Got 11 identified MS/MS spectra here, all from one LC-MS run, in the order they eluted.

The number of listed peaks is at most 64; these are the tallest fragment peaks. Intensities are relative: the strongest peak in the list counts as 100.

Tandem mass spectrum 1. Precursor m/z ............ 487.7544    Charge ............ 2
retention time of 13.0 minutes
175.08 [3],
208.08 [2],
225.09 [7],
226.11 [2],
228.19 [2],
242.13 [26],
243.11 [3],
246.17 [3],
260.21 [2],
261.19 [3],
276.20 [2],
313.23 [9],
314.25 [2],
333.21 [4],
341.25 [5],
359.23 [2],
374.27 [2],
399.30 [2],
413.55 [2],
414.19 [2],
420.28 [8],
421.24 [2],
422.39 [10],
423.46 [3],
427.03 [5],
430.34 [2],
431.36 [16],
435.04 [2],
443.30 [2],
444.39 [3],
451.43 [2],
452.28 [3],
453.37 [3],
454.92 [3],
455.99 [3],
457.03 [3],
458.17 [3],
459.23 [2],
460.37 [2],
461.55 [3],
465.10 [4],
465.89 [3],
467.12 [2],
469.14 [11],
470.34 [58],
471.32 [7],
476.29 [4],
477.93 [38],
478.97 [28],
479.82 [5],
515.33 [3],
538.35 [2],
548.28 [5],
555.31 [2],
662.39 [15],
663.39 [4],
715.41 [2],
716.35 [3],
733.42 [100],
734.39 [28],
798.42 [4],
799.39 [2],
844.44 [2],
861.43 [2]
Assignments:
y1 175.08
y2 276.20
y3 333.21
y4 420.28
y5 548.28
y6 662.39
y7 733.42
y8 861.43
y8 2+ 431.36
b2 242.13
b3 313.23
b5 555.31
y7-H2O 715.41
y7-NH3 716.35
y8-H2O 2+ 422.39
b2-NH3 225.09
b5-NH3 538.35
a4 399.30
y4 iso1 421.24
y6 iso1 663.39
y7 iso1 734.39
Top candidate: IQANQSGTR (99%)
Monoisotopic mass: 973.4941 Da
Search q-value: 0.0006

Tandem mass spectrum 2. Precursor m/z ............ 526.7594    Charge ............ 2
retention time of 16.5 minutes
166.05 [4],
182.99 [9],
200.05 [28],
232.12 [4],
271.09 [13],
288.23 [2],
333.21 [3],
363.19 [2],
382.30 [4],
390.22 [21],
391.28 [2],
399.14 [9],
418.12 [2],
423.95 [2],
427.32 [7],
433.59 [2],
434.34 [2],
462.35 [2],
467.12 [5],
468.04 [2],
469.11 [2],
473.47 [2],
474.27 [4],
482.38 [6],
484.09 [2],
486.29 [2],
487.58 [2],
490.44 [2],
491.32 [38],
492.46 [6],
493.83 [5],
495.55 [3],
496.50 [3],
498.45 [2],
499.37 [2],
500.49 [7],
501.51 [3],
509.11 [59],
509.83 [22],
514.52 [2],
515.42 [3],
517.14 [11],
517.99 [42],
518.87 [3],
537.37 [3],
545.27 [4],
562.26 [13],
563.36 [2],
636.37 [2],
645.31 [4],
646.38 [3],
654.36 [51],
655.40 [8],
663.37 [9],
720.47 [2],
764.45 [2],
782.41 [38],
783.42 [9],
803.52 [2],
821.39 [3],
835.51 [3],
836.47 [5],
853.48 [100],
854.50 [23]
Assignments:
y2 232.12
y3 333.21
y4 390.22
y5 491.32
y6 654.36
y7 782.41
y8 853.48
y8 2+ 427.32
b2 200.05
b3 271.09
b4 399.14
b5 562.26
b6 663.37
b7 720.47
b8 821.39
y5-NH3 474.27
y6-H2O 636.37
y7-H2O 764.45
y8-H2O 835.51
y8-NH3 836.47
b2-NH3 182.99
b4-NH3 382.30
b5-NH3 545.27
b6-H2O 645.31
p-H2O 2+ 517.99
y4 iso1 391.28
y5 iso1 492.46
b5 iso1 563.36
y6 iso1 655.40
y7 iso1 783.42
y8 iso1 854.50
Top candidate: AQAQYTGTGR (99%)
Monoisotopic mass: 1051.5047 Da
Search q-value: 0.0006

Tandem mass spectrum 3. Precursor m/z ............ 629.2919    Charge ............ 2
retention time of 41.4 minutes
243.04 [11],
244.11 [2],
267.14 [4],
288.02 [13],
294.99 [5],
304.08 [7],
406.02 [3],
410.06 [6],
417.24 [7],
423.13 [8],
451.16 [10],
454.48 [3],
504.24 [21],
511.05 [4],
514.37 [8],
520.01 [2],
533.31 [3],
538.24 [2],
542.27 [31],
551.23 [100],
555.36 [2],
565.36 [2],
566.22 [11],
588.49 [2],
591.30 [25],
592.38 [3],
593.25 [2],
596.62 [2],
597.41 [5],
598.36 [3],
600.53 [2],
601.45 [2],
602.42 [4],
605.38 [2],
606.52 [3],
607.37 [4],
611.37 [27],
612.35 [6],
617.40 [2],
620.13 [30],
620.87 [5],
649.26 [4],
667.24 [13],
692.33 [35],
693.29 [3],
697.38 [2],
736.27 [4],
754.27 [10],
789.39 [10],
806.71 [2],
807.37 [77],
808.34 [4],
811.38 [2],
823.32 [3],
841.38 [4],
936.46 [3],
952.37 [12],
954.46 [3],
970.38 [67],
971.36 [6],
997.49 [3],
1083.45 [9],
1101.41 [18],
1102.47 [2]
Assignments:
y2 304.08
y3 417.24
y4 504.24
y5 591.30
y6 692.33
y7 807.37
y8 970.38
y9 1101.41
y9 2+ 551.23
b3 288.02
b4 451.16
b5 566.22
b6 667.24
b7 754.27
b8 841.38
b9 954.46
b10 1083.45
y7-H2O 789.39
y8-H2O 952.37
y9-H2O 2+ 542.27
b6-H2O 649.26
b7-H2O 736.27
b8-H2O 823.32
b9-H2O 936.46
a4 423.13
a5 538.24
p-H2O 2+ 620.13
y5 iso1 592.38
y6 iso1 693.29
y7 iso1 808.34
y8 iso1 971.36
y9 iso1 1102.47
Top candidate: GVMYDTSSIER (99%)
Monoisotopic mass: 1256.5707 Da
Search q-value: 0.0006

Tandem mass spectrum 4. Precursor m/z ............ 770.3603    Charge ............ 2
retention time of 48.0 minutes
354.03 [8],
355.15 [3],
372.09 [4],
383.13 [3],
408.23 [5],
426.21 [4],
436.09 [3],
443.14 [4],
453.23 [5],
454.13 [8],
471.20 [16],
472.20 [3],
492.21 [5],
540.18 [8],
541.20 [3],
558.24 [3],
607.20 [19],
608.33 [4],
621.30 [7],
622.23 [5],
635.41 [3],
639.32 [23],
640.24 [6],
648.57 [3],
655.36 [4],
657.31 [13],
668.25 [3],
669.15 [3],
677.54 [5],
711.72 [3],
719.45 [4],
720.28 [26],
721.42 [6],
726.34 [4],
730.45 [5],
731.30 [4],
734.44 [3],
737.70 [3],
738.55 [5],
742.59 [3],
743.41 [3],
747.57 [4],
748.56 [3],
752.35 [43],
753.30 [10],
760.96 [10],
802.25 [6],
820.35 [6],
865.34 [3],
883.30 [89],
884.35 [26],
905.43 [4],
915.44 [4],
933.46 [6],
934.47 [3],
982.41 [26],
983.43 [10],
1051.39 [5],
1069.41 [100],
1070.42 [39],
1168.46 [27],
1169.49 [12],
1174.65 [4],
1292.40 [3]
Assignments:
y4 492.21
y5 607.20
y6 720.28
y7 883.30
y8 982.41
y9 1069.41
y10 1168.46
b4 372.09
b5 471.20
b6 558.24
b7 657.31
b8 820.35
b9 933.46
y7-H2O 865.34
y9-H2O 1051.39
b4-H2O 354.03
b5-H2O 453.23
b5-NH3 454.13
b6-H2O 540.18
b7-H2O 639.32
b8-H2O 802.25
b9-H2O 915.44
a5 443.14
a9 905.43
b5 iso1 472.20
y5 iso1 608.33
y6 iso1 721.42
y7 iso1 884.35
b9 iso1 934.47
y8 iso1 983.43
y9 iso1 1070.42
y10 iso1 1169.49
Top candidate: ADGQVSVYLDDETK (99%)
Monoisotopic mass: 1538.7100 Da
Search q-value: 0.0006

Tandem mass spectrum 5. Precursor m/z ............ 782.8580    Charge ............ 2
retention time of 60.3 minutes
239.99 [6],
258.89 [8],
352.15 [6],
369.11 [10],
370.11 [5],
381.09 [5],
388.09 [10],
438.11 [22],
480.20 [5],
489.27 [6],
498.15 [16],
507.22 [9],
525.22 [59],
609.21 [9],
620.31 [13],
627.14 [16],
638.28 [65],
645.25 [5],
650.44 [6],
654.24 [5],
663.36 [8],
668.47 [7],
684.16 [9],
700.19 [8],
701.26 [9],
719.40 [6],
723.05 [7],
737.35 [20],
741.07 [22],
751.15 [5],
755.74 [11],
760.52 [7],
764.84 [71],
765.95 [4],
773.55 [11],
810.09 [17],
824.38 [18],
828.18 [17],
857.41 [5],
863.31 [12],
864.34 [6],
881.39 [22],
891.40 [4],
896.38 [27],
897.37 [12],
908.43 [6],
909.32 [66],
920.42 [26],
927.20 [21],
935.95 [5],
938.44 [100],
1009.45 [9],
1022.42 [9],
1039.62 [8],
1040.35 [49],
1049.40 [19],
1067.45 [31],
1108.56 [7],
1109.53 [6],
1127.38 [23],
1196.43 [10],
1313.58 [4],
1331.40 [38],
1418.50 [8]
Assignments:
y3 381.09
y4 438.11
y5 525.22
y6 638.28
y7 737.35
y8 824.38
y9 881.39
y10 938.44
y11 1067.45
y12 1196.43
y13 2+ 663.36
b2 239.99
b3 369.11
b4 498.15
b5 627.14
b6 684.16
b7 741.07
b8 828.18
b9 927.20
b10 1040.35
b11 1127.38
b13 1331.40
b14 1418.50
y5-H2O 507.22
y6-H2O 620.31
y7-H2O 719.40
y9-H2O 863.31
y10-H2O 920.42
y11-H2O 1049.40
y13-H2O 2+ 654.24
b3-NH3 352.15
b4-H2O 480.20
b5-H2O 609.21
b7-H2O 723.05
b9-H2O 909.32
b10-H2O 1022.42
b13-H2O 1313.58
Top candidate: [Gln->pyro-Glu]-QQEEEGGSVLSGFSK (99%)
Monoisotopic mass: 1563.7053 Da
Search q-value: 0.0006

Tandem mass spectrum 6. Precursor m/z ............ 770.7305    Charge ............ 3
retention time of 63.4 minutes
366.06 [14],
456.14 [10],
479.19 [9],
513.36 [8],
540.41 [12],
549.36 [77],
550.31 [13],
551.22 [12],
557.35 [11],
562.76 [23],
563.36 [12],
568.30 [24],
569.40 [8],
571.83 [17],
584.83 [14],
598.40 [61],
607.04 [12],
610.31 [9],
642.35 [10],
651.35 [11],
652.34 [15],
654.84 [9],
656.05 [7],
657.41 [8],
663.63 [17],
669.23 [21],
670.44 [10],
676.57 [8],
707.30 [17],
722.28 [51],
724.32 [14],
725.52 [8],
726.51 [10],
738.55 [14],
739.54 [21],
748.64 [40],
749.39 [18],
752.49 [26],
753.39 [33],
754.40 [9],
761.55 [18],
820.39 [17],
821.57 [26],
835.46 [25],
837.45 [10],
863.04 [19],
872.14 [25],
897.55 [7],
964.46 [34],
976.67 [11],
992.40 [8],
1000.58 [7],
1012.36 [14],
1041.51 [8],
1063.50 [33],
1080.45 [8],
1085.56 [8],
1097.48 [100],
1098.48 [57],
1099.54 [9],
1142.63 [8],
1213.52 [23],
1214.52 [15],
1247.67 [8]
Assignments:
y5 610.31
y6 724.32
y7 837.45
y8 1000.58
y9 1097.48
y9 2+ 549.36
y10 2+ 584.83
y15 2+ 821.57
y16 2+ 872.14
b6 568.30
b7 669.23
b11 1041.51
b12 1142.63
b12 2+ 571.83
b13 1213.52
y6-NH3 707.30
y7-NH3 820.39
y9-NH3 1080.45
b7-H2O 651.35
b7-NH3 652.34
b12-H2O 2+ 562.76
b13-H2O 2+ 598.40
b6 iso1 569.40
y9 iso1 1098.48
b13 iso1 1214.52
Top candidate: VAVANITPGSMTAPYLNTQSFK (90%)
Monoisotopic mass: 2309.1726 Da
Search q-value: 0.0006

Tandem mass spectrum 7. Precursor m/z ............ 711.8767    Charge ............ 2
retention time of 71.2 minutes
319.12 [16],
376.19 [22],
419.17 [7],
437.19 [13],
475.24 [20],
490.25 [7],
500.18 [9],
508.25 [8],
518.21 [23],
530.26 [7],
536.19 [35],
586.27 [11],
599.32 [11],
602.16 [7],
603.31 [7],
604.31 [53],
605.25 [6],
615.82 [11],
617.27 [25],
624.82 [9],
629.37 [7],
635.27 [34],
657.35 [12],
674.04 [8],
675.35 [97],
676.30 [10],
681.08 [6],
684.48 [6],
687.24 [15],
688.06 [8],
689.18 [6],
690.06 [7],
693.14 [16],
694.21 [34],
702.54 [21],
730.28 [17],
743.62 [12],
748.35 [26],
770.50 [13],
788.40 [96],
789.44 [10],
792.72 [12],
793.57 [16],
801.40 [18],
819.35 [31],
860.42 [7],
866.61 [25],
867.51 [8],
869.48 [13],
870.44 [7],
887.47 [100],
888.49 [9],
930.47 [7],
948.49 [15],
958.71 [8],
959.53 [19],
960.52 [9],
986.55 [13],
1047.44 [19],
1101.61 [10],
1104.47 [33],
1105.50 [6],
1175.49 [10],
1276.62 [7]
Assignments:
y3 319.12
y4 376.19
y5 475.24
y6 604.31
y7 675.35
y8 788.40
y9 887.47
y10 986.55
y11 1101.61
y12 2+ 624.82
b4 437.19
b5 536.19
b6 635.27
b7 748.35
b8 819.35
b9 948.49
b10 1047.44
b11 1104.47
b12 1175.49
b13 1276.62
y6-H2O 586.27
y7-H2O 657.35
y9-H2O 869.48
b4-H2O 419.17
b5-H2O 518.21
b6-H2O 617.27
b7-H2O 730.28
b8-H2O 801.40
b9-H2O 930.47
a5 508.25
y6 iso1 605.25
y7 iso1 676.30
y8 iso1 789.44
y9 iso1 888.49
b11 iso1 1105.50
Top candidate: SSFDVVLAEVGATK (99%)
Monoisotopic mass: 1421.7402 Da
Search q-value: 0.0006

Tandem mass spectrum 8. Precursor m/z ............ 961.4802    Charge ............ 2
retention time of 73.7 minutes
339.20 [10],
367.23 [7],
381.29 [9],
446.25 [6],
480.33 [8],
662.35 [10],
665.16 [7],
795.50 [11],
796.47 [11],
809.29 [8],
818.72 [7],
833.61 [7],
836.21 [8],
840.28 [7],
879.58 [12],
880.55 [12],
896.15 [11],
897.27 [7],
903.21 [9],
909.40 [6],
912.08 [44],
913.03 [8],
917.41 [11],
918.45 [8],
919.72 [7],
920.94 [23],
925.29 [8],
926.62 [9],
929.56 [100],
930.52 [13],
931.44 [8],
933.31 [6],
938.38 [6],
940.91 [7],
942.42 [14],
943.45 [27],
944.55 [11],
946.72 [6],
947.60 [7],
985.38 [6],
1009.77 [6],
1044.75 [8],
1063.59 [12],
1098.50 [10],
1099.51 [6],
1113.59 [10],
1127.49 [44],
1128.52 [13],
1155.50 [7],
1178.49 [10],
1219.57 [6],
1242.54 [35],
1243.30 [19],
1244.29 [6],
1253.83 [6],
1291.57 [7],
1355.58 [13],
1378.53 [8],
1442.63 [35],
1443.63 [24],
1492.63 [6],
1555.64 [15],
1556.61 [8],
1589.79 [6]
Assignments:
y4 446.25
y6 662.35
y7 809.29
y10 1127.49
y11 1242.54
y12 1355.58
y13 1442.63
y14 1555.64
y17 2+ 912.08
b4 367.23
b5 480.33
b8 795.50
b11 1113.59
b15 1589.79
y8-H2O 938.38
a4 339.20
y10 iso1 1128.52
y13 iso1 1443.63
y14 iso1 1556.61
Top candidate: VPGILSLDGNM[Oxidation]FSELADK (99%)
Monoisotopic mass: 1920.9503 Da
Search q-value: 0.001

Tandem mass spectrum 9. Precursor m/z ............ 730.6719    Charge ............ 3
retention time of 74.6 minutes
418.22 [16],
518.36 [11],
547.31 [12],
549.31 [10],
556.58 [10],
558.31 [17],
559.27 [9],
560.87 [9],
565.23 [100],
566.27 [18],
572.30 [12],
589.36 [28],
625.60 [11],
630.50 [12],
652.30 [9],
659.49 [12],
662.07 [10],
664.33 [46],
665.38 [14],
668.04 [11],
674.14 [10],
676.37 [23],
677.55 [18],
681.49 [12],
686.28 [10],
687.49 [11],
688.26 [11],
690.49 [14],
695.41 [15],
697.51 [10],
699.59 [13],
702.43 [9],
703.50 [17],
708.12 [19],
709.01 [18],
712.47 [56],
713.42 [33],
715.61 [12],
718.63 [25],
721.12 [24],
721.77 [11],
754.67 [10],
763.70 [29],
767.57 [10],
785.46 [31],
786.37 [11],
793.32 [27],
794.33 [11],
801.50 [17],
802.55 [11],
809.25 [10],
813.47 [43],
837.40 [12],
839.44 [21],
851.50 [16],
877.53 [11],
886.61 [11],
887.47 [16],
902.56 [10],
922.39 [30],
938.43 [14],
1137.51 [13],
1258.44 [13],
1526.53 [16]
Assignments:
y3 418.22
y4 565.23
y5 664.33
y6 793.32
y7 922.39
y13 2+ 801.50
b5 589.36
b7 839.44
b12 2+ 699.59
b14 2+ 813.47
b5-NH3 572.30
b10-H2O 1137.51
b12-H2O 2+ 690.49
y8 2+ or b4 518.36
b6 or y11 2+ 676.37
y4 iso1 566.27
y5 iso1 665.38
y6 iso1 794.33
Top candidate: LQEFASYNDSLEEVFENR (99%)
Monoisotopic mass: 2188.9913 Da
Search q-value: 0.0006

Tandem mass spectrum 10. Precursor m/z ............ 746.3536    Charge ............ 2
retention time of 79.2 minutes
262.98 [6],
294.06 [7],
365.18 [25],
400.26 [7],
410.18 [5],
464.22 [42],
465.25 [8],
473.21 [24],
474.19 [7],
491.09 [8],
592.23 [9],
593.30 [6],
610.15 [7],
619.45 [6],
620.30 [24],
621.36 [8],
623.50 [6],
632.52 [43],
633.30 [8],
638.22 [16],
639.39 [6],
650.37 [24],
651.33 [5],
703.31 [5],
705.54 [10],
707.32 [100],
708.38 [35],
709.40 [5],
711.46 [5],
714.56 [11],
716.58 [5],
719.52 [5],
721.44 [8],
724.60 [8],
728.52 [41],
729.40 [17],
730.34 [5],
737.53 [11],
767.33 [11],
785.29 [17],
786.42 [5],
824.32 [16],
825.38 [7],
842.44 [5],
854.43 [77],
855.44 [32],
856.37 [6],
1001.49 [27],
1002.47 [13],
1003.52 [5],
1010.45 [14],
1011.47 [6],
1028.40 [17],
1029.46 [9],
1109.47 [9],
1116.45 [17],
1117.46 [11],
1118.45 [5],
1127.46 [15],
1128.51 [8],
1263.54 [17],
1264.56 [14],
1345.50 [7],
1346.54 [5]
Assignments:
y2 294.06
y3 365.18
y4 464.22
y5 650.37
y6 707.32
y7 854.43
y8 1001.49
y9 1116.45
y10 1263.54
y10 2+ 632.52
b4 491.09
b5 638.22
b6 785.29
b7 842.44
b8 1028.40
b9 1127.46
b4-H2O 473.21
b5-H2O 620.30
b6-H2O 767.33
b7-H2O 824.32
b8-H2O 1010.45
b9-H2O 1109.47
p-H2O 2+ 737.53
y4 iso1 465.25
b5-H2O iso1 621.36
b5 iso1 639.39
y5 iso1 651.33
y6 iso1 708.38
b6 iso1 786.42
b7-H2O iso1 825.38
y7 iso1 855.44
y8 iso1 1002.47
b8-H2O iso1 1011.47
b8 iso1 1029.46
y9 iso1 1117.46
b9 iso1 1128.51
y10 iso1 1264.56
Top candidate: EVFDFFGWVAM[Oxidation]K (99%)
Monoisotopic mass: 1490.6904 Da
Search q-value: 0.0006

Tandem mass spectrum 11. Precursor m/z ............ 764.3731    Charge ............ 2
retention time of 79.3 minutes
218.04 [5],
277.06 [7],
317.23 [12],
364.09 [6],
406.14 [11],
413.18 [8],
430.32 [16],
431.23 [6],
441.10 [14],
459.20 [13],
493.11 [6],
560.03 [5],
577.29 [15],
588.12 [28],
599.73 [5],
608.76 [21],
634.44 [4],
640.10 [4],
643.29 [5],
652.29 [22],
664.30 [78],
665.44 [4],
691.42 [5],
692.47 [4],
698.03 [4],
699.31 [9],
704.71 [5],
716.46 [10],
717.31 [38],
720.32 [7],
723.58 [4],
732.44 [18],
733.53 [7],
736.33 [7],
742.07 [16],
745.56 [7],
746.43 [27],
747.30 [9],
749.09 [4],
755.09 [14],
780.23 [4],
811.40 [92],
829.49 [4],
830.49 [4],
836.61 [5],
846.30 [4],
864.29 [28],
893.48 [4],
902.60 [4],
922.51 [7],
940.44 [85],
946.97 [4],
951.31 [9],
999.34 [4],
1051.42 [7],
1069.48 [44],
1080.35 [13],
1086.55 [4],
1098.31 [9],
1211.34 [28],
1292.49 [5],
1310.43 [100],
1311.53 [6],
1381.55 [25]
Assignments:
y2 218.04
y3 317.23
y4 430.32
y5 577.29
y6 664.30
y7 811.40
y7 2+ 406.14
y8 940.44
y9 1069.48
y10 2+ 608.76
y11 2+ 652.29
b4 459.20
b5 588.12
b6 717.31
b7 864.29
b8 951.31
b9 1098.31
b11 1310.43
b12 1381.55
y4-NH3 413.18
y8-H2O 922.51
y9-H2O 1051.42
y10-H2O 2+ 599.73
y11-H2O 2+ 643.29
b4-H2O 441.10
b6-H2O 699.31
b7-H2O 846.30
b9-H2O 1080.35
b11-H2O 1292.49
p-H2O 2+ 755.09
y6 iso1 665.44
b11 iso1 1311.53
Top candidate: [Gln->pyro-Glu]-QLSFEEFSM[Oxidation]LVAK (99%)
Monoisotopic mass: 1526.7327 Da
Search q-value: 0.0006

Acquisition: Protease: trypsin. Spectra were acquired by CID fragmentation; the instrument was LTQ Orbitrap Velos. Low-resolution MS/MS; allow 0.5 m/z on fragment masses.